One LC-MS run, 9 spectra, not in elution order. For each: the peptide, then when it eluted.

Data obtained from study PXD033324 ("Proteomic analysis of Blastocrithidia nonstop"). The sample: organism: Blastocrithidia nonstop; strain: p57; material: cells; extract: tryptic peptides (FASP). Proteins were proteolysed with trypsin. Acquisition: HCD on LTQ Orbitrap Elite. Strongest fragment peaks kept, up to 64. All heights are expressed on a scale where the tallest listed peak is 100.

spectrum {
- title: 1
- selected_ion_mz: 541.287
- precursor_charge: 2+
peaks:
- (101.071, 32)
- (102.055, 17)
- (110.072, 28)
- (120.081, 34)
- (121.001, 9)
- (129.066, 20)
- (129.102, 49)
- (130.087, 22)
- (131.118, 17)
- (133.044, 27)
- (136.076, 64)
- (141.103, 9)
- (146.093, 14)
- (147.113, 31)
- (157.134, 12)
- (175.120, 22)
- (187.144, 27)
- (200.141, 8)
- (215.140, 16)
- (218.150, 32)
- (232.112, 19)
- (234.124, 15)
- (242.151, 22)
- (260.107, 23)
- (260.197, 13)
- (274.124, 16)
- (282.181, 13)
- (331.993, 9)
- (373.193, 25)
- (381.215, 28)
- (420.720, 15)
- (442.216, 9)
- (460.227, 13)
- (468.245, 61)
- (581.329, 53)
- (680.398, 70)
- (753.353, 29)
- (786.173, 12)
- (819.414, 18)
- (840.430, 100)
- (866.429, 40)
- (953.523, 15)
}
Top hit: GALC[Carbamidomethyl]VLSYAK, probability 99%
Ions assigned:
- 147.11: y1
- 218.15: y2
- 381.22: y3
- 468.25: y4
- 581.33: y5
- 680.40: y6
- 840.43: y7
- 420.72: y7++
- 953.52: y8
- 129.07: b2
- 242.15: b3
- 129.10: y1-H2O
- 130.09: y1-NH3
- 200.14: y2-H2O
- 101.07: a2
- 232.11: int(C[Carbamidomethyl]V-CO)
- 260.11: int(C[Carbamidomethyl]V)
- 274.12: int(LC[Carbamidomethyl])
- 373.19: int(LC[Carbamidomethyl]V)
- 460.23: int(C[Carbamidomethyl]VLS)
- 133.04: imm(C(cam))
- 136.08: imm(Y)
RT (min): 60.5

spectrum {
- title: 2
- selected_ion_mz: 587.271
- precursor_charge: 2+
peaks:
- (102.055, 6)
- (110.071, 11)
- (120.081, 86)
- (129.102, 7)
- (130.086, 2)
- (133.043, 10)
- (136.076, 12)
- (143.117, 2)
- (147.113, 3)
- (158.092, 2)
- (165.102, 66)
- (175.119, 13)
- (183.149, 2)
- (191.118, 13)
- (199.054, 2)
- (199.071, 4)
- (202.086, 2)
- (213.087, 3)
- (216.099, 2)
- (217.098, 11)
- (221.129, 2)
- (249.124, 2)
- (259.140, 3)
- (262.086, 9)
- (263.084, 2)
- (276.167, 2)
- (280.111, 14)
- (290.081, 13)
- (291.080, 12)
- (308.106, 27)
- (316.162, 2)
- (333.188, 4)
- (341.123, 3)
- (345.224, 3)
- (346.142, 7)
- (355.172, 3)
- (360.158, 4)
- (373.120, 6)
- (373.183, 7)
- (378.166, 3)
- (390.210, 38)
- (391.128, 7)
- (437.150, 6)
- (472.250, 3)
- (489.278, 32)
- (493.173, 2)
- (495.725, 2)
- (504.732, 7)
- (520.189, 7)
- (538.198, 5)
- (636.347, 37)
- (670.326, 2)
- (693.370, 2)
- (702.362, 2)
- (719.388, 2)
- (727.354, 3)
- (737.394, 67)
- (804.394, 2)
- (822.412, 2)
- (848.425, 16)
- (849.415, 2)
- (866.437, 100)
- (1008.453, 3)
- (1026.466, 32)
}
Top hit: FC[Carbamidomethyl]ETFVGGTR, probability 99%
Ions assigned:
- 175.12: y1
- 276.17: y2
- 333.19: y3
- 390.21: y4
- 489.28: y5
- 636.35: y6
- 737.39: y7
- 866.44: y8
- 1026.47: y9
- 308.11: b2
- 437.15: b3
- 538.20: b4
- 158.09: y1-NH3
- 259.14: y2-NH3
- 316.16: y3-NH3
- 373.18: y4-NH3
- 472.25: y5-NH3
- 719.39: y7-H2O
- 848.43: y8-H2O
- 849.42: y8-NH3
- 1008.45: y9-H2O
- 504.73: y9-H2O++
- 520.19: b4-H2O
- 280.11: a2
- 216.10: int(GGT)
- 221.13: int(TF-CO)
- 249.12: int(TF)
- 262.09: int(C[Carbamidomethyl]E-CO)
- 290.08: int(C[Carbamidomethyl]E)
- 360.16: int(ETF-H2O)
- 373.12: int(C[Carbamidomethyl]ET-H2O)
- 378.17: int(ETF)
- 391.13: int(C[Carbamidomethyl]ET)
- 102.06: imm(E)
- 120.08: imm(F)
- 133.04: imm(C(cam))
RT (min): 52.0

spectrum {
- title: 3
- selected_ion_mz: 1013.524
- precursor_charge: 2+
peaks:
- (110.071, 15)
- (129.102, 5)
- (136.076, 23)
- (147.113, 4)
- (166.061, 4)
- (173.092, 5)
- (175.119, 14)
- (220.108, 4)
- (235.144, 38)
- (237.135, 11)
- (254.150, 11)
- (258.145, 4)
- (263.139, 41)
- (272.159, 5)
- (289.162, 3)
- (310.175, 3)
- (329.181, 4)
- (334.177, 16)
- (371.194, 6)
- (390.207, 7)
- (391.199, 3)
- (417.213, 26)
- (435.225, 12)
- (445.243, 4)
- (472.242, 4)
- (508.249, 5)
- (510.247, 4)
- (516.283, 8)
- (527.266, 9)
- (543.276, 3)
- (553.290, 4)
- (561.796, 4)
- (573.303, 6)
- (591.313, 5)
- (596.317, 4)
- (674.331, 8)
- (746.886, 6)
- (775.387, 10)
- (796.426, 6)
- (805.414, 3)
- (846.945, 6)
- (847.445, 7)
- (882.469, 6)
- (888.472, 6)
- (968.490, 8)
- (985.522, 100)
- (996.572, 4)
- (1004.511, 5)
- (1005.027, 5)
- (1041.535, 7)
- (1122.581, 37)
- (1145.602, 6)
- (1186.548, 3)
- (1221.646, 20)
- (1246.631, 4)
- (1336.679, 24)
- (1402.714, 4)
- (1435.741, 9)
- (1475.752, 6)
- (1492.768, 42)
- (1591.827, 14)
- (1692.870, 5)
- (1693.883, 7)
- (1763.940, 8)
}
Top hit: YVATVGVDVHPLTFHTNR, probability 99%
Ions assigned:
- 175.12: y1
- 289.16: y2
- 390.21: y3
- 527.27: y4
- 674.33: y5
- 775.39: y6
- 888.47: y7
- 985.52: y8
- 1122.58: y9
- 561.80: y9++
- 1221.65: y10
- 1336.68: y11
- 1435.74: y12
- 1492.77: y13
- 746.89: y13++
- 1591.83: y14
- 796.43: y14++
- 1692.87: y15
- 846.95: y15++
- 1763.94: y16
- 882.47: y16++
- 263.14: b2
- 334.18: b3
- 435.23: b4
- 591.31: b6
- 805.41: b8
- 1041.54: b10
- 510.25: y4-NH3
- 968.49: y8-NH3
- 553.29: y9-NH3++
- 1475.75: y13-NH3
- 417.21: b4-H2O
- 516.28: b5-H2O
- 573.30: b6-H2O
- 235.14: a2
- 1004.51: precursor-H2O++
- 1005.03: precursor-NH3++
- 173.09: int(AT)
- 237.14: int(VH)
- 254.15: int(VAT-H2O)
- 258.15: int(TVG)
- 272.16: int(VAT)
- 329.18: int(ATVG)
- 371.19: int(VGVD)
- 596.32: int(PLTFH)
- 110.07: imm(H)
- 136.08: imm(Y)
- 847.45: y15++ iso1
- 1693.88: y15 iso1
RT (min): 58.6

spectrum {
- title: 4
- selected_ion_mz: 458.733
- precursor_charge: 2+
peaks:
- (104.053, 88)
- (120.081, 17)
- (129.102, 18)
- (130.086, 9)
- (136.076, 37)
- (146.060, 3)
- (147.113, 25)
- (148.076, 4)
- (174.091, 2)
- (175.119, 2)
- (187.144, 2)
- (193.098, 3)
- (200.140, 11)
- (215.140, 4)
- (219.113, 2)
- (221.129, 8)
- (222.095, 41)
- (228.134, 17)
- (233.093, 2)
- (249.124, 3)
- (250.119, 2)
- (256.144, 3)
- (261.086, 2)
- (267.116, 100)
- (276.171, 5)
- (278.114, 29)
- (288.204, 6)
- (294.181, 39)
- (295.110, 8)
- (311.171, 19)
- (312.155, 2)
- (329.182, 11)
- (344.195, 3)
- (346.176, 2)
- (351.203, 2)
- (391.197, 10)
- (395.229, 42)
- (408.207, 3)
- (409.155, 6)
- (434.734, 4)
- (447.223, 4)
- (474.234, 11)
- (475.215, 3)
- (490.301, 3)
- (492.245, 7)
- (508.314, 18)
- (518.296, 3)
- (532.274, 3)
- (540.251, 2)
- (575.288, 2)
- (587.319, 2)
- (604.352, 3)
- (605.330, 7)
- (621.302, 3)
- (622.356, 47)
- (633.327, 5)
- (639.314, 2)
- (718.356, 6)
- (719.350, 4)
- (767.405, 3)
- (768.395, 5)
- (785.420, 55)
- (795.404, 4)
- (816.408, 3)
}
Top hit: MYNLTFK, probability 99%
Ions assigned:
- 147.11: y1
- 294.18: y2
- 395.23: y3
- 508.31: y4
- 622.36: y5
- 785.42: y6
- 295.11: b2
- 409.16: b3
- 129.10: y1-H2O
- 130.09: y1-NH3
- 276.17: y2-H2O
- 490.30: y4-H2O
- 604.35: y5-H2O
- 605.33: y5-NH3
- 767.41: y6-H2O
- 768.40: y6-NH3
- 267.12: a2
- 187.14: int(LT-CO)
- 200.14: int(NL-CO)
- 215.14: int(LT)
- 221.13: int(TF-CO)
- 228.13: int(NL)
- 249.12: int(TF)
- 250.12: int(YN-CO)
- 278.11: int(YN)
- 311.17: int(NLT-H2O)
- 329.18: int(NLT)
- 391.20: int(YNL)
- 492.25: int(YNLT)
- 104.05: imm(M)
- 120.08: imm(F)
- 136.08: imm(Y)
RT (min): 58.7

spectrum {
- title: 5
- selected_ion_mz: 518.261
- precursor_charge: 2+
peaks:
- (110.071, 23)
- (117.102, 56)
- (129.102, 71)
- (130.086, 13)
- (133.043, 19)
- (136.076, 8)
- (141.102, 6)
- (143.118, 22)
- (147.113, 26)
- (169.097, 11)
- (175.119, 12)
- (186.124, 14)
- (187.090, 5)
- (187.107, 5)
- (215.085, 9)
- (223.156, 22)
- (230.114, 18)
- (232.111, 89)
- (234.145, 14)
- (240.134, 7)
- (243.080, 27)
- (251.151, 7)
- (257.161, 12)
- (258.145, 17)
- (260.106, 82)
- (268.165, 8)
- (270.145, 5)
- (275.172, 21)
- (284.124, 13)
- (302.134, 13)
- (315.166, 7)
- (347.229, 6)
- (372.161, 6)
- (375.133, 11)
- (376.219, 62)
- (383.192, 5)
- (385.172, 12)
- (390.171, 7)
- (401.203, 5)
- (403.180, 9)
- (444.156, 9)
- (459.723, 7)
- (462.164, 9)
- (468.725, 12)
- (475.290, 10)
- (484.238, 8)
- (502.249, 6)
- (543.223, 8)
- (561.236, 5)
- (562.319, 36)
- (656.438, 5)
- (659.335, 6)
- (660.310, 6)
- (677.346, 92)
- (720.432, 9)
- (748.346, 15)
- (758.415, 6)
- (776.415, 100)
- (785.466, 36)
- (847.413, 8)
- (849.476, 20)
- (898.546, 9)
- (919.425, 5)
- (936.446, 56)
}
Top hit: VC[Carbamidomethyl]VDSVTQK, probability 99%
Ions assigned:
- 147.11: y1
- 275.17: y2
- 376.22: y3
- 475.29: y4
- 562.32: y5
- 677.35: y6
- 776.42: y7
- 936.45: y8
- 468.73: y8++
- 260.11: b2
- 561.24: b5
- 129.10: y1-H2O
- 130.09: y1-NH3
- 257.16: y2-H2O
- 258.15: y2-NH3
- 659.34: y6-H2O
- 919.43: y8-NH3
- 459.72: y8-H2O++
- 543.22: b5-H2O
- 232.11: a2
- 169.10: int(SV-H2O)
- 187.11: int(SV)
- 230.11: int(TQ)
- 284.12: int(VDS-H2O)
- 302.13: int(VDS)
- 375.13: int(C[Carbamidomethyl]VD)
- 401.20: int(VDSV)
- 403.18: int(DSVT)
- 462.16: int(C[Carbamidomethyl]VDS)
- 133.04: imm(C(cam))
RT (min): 36.1

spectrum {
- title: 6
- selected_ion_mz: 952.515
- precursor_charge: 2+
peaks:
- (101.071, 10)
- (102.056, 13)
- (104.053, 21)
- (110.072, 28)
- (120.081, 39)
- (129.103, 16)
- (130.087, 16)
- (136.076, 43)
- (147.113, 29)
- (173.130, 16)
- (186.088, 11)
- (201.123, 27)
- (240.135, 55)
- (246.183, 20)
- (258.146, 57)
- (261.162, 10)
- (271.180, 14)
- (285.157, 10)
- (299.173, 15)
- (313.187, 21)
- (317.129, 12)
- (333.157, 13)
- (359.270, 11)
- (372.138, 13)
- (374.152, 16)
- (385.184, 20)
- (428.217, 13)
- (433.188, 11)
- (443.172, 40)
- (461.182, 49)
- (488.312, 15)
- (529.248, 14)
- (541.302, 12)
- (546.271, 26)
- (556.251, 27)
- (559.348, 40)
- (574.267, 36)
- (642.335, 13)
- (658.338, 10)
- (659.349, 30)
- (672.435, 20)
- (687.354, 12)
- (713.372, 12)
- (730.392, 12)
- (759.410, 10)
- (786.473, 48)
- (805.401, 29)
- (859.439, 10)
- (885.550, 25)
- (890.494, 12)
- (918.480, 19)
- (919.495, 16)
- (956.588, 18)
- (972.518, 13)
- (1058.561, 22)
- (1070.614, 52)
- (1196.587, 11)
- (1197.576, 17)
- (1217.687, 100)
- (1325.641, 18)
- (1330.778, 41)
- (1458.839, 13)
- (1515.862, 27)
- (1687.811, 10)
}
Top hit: ISGMGGAIFNAVNIAEIVK, probability 99%
Ions assigned:
- 147.11: y1
- 246.18: y2
- 359.27: y3
- 488.31: y4
- 559.35: y5
- 672.44: y6
- 786.47: y7
- 885.55: y8
- 956.59: y9
- 1070.61: y10
- 1217.69: y11
- 1330.78: y12
- 1458.84: y14
- 1515.86: y15
- 201.12: b2
- 258.15: b3
- 574.27: b7
- 687.35: b8
- 129.10: y1-H2O
- 130.09: y1-NH3
- 240.14: b3-H2O
- 556.25: b7-H2O
- 173.13: a2
- 546.27: a7
- 186.09: int(NA)
- 261.16: int(IF)
- 285.16: int(NAV)
- 299.17: int(NIA)
- 317.13: int(MGGA)
- 333.16: int(FNA)
- 428.22: int(NIAE)
- 102.06: imm(E)
- 104.05: imm(M)
- 120.08: imm(F)
RT (min): 94.7

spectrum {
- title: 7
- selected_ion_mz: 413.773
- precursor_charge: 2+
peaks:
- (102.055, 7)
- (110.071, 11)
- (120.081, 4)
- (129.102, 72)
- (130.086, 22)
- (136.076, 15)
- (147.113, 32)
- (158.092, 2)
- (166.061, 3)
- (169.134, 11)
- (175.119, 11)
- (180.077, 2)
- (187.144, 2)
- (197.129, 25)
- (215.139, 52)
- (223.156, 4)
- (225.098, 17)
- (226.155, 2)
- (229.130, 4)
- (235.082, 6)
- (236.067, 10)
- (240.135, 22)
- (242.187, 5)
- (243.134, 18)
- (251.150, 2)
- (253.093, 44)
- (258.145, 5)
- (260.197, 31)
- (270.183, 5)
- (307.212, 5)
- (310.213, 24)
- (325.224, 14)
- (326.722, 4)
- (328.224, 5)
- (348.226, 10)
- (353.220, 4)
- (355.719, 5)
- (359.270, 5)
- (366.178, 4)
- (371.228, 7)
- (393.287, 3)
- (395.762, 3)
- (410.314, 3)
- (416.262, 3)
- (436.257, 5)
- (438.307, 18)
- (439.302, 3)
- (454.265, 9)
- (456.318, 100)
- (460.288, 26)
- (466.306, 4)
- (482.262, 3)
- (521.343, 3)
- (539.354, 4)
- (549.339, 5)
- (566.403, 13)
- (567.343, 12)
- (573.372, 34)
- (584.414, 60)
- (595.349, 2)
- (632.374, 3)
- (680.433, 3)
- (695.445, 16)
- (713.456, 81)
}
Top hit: IEKPVLK, probability 99%
Ions assigned:
- 147.11: y1
- 260.20: y2
- 359.27: y3
- 456.32: y4
- 584.41: y5
- 713.46: y6
- 243.13: b2
- 371.23: b3
- 680.43: b6
- 129.10: y1-H2O
- 130.09: y1-NH3
- 242.19: y2-H2O
- 438.31: y4-H2O
- 695.45: y6-H2O
- 348.23: y6-H2O++
- 353.22: b3-H2O
- 549.34: b5-H2O
- 215.14: a2
- 169.13: int(PV-CO)
- 197.13: int(PV)
- 226.16: int(KP)
- 240.14: int(EK-H2O)
- 258.15: int(EK)
- 310.21: int(PVL)
- 325.22: int(KPV)
- 454.27: int(EKPV)
- 102.06: imm(E)
RT (min): 31.6

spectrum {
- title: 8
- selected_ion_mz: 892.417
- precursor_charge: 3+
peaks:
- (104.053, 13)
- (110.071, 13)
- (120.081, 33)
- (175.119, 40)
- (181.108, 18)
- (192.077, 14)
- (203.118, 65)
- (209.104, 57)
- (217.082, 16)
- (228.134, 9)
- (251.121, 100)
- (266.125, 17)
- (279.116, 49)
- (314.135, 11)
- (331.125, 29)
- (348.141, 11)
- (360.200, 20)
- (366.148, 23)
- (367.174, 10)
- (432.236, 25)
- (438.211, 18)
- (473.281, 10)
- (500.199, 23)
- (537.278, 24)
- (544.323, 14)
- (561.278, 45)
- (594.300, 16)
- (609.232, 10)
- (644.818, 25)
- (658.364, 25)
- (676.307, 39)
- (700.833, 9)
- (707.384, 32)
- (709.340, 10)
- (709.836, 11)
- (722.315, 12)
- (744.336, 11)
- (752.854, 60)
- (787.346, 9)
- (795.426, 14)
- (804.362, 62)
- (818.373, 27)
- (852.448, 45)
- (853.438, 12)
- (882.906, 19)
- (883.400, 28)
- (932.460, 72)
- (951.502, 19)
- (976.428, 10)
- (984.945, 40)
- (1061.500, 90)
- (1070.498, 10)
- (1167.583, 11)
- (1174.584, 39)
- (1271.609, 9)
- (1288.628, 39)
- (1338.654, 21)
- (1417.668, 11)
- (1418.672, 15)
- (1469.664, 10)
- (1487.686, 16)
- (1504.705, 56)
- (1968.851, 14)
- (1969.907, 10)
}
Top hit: AHGTAVGLPTDADMGNSEVGHNALGAGR, probability 90%
Ions assigned:
- 175.12: y1
- 360.20: y4
- 473.28: y5
- 544.32: y6
- 658.36: y7
- 795.43: y8
- 852.45: y9
- 1167.58: y12
- 1338.65: y14
- 984.95: y20++
- 209.10: b2
- 266.13: b3
- 367.17: b4
- 438.21: b5
- 537.28: b6
- 594.30: b7
- 707.38: b8
- 976.43: y20-NH3++
- 181.11: a2
- 228.13: int(AVG)
- 314.14: int(PTD)
- 331.13: int(NSE)
- 500.20: int(PTDAD)
- 104.05: imm(M)
- 110.07: imm(H)
RT (min): 53.9

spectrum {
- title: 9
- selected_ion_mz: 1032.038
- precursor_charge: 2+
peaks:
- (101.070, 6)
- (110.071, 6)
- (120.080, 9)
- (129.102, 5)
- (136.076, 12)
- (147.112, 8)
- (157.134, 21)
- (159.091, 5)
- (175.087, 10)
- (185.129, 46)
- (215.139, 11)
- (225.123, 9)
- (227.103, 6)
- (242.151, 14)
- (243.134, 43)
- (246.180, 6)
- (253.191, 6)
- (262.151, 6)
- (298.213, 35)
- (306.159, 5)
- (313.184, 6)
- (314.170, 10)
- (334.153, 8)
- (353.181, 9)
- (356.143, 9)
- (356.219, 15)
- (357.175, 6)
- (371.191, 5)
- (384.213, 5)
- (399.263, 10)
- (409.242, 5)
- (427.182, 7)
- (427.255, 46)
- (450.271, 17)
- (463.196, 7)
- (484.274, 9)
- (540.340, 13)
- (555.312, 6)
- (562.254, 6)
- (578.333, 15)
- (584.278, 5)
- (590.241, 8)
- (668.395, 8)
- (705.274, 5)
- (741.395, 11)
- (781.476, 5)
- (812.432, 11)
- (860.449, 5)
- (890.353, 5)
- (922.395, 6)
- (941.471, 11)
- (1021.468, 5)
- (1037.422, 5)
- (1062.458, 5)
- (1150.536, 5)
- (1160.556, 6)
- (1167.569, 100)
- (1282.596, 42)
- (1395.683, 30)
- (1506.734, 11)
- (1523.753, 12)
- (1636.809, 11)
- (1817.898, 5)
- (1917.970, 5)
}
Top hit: AILELQLDPEEAYQGFVK, probability 99%
Ions assigned:
- 147.11: y1
- 246.18: y2
- 450.27: y4
- 578.33: y5
- 741.40: y6
- 812.43: y7
- 941.47: y8
- 1167.57: y10
- 1282.60: y11
- 1395.68: y12
- 1523.75: y13
- 1636.81: y14
- 185.13: b2
- 298.21: b3
- 427.26: b4
- 540.34: b5
- 668.40: b6
- 781.48: b7
- 1817.90: b16
- 129.10: y1-H2O
- 1150.54: y10-NH3
- 409.24: b4-H2O
- 157.13: a2
- 399.26: a4
- 215.14: int(LE-CO)
- 225.12: int(LE-H2O)
- 227.10: int(PE)
- 242.15: int(LQ)
- 243.13: int(LE)
- 353.18: int(ELQ-H2O)
- 356.14: int(PEE)
- 356.22: int(ILE)
- 357.18: int(QLD)
- 371.19: int(ELQ)
- 427.18: int(PEEA)
- 484.27: int(LELQ)
- 101.07: imm(Q)
- 120.08: imm(F)
- 136.08: imm(Y)
RT (min): 88.0